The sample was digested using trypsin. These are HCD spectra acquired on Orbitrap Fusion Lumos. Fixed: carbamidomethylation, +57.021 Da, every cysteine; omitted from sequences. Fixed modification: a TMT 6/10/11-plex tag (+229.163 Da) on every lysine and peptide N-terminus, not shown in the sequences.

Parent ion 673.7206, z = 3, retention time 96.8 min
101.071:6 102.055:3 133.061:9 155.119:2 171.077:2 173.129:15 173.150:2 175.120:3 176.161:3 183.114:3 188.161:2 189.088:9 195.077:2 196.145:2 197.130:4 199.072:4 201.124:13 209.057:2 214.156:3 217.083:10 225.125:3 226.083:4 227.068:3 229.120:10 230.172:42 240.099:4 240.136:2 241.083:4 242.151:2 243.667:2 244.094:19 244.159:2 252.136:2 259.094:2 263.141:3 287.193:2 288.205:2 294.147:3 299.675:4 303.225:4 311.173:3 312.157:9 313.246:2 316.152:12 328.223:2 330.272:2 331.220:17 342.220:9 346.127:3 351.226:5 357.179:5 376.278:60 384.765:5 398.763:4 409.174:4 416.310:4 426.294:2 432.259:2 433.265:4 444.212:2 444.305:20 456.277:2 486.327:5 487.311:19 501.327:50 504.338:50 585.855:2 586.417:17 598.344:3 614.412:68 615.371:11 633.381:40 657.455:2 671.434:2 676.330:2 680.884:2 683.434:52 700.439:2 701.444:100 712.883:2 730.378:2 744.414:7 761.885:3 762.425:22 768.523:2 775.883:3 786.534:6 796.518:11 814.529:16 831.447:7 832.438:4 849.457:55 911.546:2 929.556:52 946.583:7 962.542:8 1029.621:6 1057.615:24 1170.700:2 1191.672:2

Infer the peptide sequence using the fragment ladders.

A neutral mass of 2018.140 Da follows from the precursor at m/z 673.7206 with charge 3+.

y ladder (C-terminus first), start = water + proton (19.018):
y1 376.278: +357.260 = K(+229.16)
y2 504.338: +128.060 = Q
y3 633.381: +129.043 = E
y4 762.425: +129.044 = E
y5 849.457: +87.032 = S
y6 962.542: +113.085 = L/I
From the last y ion up to MH+: 1056.61 = an unread stretch

From the N-terminus, the b series, with one proton (1.007) as its origin:
b1 331.220: +330.213 = T with the terminal +229.16
b2 444.305: +113.085 = L/I
b3 501.327: +57.022 = G
b4 614.412: +113.085 = L/I
b5 701.444: +87.032 = S
b6 814.529: +113.085 = L/I
b7 929.556: +115.027 = D
b8 1057.615: +128.059 = Q
b9 1170.700: +113.085 = L/I

Match = TLGLSIDQLSEEQK, mass (calc.) = 2018.130 Da. The mass differences alone cannot distinguish L from I.

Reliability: 0.99
Matched peaks:
Imm-Q 101.071
Imm-E 102.055
int. LS-28 173.129
int. LS-18 183.114
int. SE-28 189.088
int. SE-18 199.072
int. LS 201.124
int. QL-28 214.156
int. SE 217.083
int. ID 229.120
cleaved tag 230.172
int. EE-18 241.083
int. QL 242.151
int. DQ 244.094
y2-17^2 244.159
int. EE 259.094
a1 303.225
int. SID 316.152
b1 331.220
int. SEE 346.127
int. IDQ 357.179
y1 376.278
a2 416.310
b2-18 426.294
int. SIDQ 444.212
b2 444.305
y2-18 486.327
y2-17 487.311
b3 501.327
y2 504.338
a4 586.417
b4 614.412
y3-18 615.371
y3 633.381
b5-18 683.434
b5 701.444
y4-18 744.414
y4 762.425
a6 786.534
b6-18 796.518
b6 814.529
y5-18 831.447
y5-17 832.438
y5 849.457
b7-18 911.546
b7 929.556
y6 962.542
a8 1029.621
b8 1057.615
b9 1170.700